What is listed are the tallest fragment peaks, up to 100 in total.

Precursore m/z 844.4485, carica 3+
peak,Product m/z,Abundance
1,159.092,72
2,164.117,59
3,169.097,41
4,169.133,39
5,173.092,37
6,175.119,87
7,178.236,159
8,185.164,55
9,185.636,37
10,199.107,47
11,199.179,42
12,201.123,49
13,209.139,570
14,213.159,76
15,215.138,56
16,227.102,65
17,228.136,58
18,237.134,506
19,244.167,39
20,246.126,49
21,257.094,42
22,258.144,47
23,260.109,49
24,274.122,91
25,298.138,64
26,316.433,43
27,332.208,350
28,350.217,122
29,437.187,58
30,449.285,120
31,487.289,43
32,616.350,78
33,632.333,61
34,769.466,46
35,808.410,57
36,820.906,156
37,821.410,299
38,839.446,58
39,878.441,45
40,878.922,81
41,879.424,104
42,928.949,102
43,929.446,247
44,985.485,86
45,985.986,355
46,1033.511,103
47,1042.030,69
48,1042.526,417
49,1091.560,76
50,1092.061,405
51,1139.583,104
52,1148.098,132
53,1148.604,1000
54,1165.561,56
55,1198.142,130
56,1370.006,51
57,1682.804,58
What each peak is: y1 175.119, a2 209.139, b2 237.134, internal VSA 258.144, b3-H2O 332.208, b3 350.217, b4 449.285, y6 632.333, y15++ 820.906, y15++ isotope 821.410, y17++ 928.949, y18++ 985.485, y19-NH3++ 1033.511, y19++ 1042.030, y20++ 1091.560, y21-NH3++ 1139.583, y21++ 1148.098
Proposed sequence: HVLVILTDMSSYAEALREVSAAR
Chance of being right: 0.90
Mods: none
Chemical formula: C110H183N31O35S
Theoretical neutral mass: 2530.3214 Da
Explained intensity: 40%
Bond coverage: 8 of 22
Precursor neutral mass: 2530.324 Da
Order taken from the database: H1-V2, T7-D8, M9-R17, E18-A22

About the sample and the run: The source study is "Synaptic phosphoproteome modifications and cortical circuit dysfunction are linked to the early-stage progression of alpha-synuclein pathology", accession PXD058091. This one is from Mus musculus. Mice were injected in the cortex or striatum with mouse alpha-synuclein preformed fibrils (PFFs) or monomeric alpha-synuclein as control to model early synucleinopathy. Phosphoproteomics of sensorimotor cortex homogenates 3 months post-injection compares PFF- versus monomer-injected animals for each injection site. Peptides were generated by digestion with trypsin. How were the spectra acquired? On Orbitrap Fusion Lumos, using HCD.